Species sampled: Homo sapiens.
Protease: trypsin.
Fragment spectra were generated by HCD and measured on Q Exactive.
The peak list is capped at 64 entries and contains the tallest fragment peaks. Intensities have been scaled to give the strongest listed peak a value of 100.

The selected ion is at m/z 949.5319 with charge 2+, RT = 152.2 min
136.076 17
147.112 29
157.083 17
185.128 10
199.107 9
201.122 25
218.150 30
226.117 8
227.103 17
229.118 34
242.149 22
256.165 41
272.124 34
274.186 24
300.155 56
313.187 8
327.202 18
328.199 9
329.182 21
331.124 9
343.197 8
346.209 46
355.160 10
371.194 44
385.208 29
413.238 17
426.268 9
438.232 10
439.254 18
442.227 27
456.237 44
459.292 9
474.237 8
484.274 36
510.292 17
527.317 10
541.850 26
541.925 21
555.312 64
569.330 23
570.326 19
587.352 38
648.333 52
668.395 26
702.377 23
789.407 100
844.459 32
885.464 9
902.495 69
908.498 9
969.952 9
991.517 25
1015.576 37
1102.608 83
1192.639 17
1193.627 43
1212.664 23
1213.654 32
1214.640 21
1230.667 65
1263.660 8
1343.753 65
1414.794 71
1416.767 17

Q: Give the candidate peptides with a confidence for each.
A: VEAALALQSLISN[Deamidated]QIQAK, 99%

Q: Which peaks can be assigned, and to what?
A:
147.112  y1+
185.128  int(AL)
201.122  a2+
218.150  y2+
229.118  b2+
242.149  int(LQ)
256.165  int(AAL)
272.124  int(EAA)
300.155  b3+
313.187  int(ALQ)
327.202  int(AALA)
328.199  y3-H2O+
329.182  y3-NH3+
331.124  int(SN[Deamidated]Q)
343.197  a4+
346.209  y3+
371.194  b4+
385.208  int(EAAL)
426.268  int(LALQ)
459.292  y4+
484.274  b5+
527.317  a6+
555.312  b6+
570.326  y5-NH3+
587.352  y5+
668.395  b7+
702.377  y6+
789.407  y7+
885.464  y8-NH3+
902.495  y8+
1015.576  y9+
1102.608  y10+
1212.664  y11-H2O+
1230.667  y11+
1343.753  y12+
1414.794  y13+

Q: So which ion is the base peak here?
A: The peak at m/z 789.407 is the ion y7+, which here means the last 7 residues (SNQIQAK), charge 1+.

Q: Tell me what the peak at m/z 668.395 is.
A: m/z 668.395 = b7+; the first 7 residues (VEAALAL), charge 1+.

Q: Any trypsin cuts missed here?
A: No.

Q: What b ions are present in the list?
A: b2, b3, b4, b5, b6 and b7.